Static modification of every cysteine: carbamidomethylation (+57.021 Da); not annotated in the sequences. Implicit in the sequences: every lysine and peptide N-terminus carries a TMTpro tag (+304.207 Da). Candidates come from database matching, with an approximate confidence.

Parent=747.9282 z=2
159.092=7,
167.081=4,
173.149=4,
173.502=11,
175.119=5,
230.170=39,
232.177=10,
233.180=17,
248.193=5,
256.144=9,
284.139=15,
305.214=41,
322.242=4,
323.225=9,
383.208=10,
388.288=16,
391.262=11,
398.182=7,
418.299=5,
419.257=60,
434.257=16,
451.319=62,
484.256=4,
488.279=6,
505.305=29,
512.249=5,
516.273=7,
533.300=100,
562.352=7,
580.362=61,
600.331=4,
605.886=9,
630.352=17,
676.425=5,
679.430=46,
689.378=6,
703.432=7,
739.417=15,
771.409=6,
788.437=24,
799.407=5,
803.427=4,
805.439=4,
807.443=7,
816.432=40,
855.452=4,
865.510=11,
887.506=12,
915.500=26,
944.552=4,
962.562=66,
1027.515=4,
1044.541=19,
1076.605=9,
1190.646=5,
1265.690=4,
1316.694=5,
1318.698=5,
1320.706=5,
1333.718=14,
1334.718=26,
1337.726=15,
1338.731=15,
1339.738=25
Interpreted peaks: 533.300 b2; 962.562 y5; 451.319 y1; 580.362 y2; 419.257 b1; 679.430 y3; 305.214 cleaved tag; 816.432 b4; 505.305 a2; 915.500 b5; 788.437 a4; 1044.541 b6; 630.352 b3; 739.417 p-NH3++; 284.139 PW internal; 887.506 a5; 865.510 y4; 391.262 a1; 383.208 PWV internal; 1076.605 y6; 256.144 PW-CO internal; 398.182 NPW internal; 516.273 b2-NH3; 562.352 y2-H2O; 159.092 W immonium; 799.407 b4-NH3; 512.249 PWVE internal; 1027.515 b6-NH3; 944.552 y5-H2O
Leading candidate: NNPWVEK
Confidence: almost certain
Elemental formula: C56[13C]14H109N13[15N]4O18; Precursor error: -4.6 ppm; Backbone bonds with an ion: 6 of 6; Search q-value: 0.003; Species: Rattus norvegicus; Precursor neutral mass: 1493.842 Da

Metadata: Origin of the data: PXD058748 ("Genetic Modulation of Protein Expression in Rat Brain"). Biological source: Rattus norvegicus. Recorded for this sample: material: whole brain. Digestion of the proteins employed trypsin. Acquisition details: instrument Orbitrap Fusion, fragmentation HCD.